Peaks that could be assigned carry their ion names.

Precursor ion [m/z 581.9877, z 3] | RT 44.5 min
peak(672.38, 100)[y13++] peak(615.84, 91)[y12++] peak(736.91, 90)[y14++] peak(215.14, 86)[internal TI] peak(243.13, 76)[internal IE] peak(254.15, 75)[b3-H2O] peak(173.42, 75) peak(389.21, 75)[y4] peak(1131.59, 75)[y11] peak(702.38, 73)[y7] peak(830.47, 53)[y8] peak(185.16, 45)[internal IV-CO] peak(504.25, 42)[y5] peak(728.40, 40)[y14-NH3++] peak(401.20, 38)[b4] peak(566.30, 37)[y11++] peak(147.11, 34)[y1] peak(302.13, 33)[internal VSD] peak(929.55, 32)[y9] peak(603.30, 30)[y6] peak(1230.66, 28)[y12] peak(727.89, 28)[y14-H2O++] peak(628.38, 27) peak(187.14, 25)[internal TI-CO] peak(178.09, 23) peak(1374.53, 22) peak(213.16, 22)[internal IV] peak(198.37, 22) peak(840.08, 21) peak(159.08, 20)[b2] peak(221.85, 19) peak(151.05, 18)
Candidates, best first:
#1 GTIEIVSDVKVVDAGNK, secure, 99%
Modified residues: none
Monoisotopic mass: 1742.9414 Da
Error: -0.1 ppm
Bond coverage: 12 of 16
Observed mass: 1742.941 Da

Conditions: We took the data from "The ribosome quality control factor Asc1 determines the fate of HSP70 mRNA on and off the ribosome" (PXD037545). The origin of the sample is Saccharomyces cerevisiae. The study asks how the ribosome quality control factor Asc1 controls the fate of HSP70 mRNA, and which proteins interact with Asc1. FLAG-tagged Asc1 was immunoprecipitated from yeast grown under heat shock or basal conditions and the co-purifying proteins were identified by LC-MS/MS. Only one heat-shock immunoprecipitation run is in this dataset. Sample details: strain: BY4741; material: cell lysate; genotype: Asc1-3xFLAG tagged; treatment: heat shock 42°C; time: 1 h; medium: YPD; extract: anti-FLAG immunoprecipitation. Enzyme: trypsin. Instrument of acquisition: Orbitrap Fusion.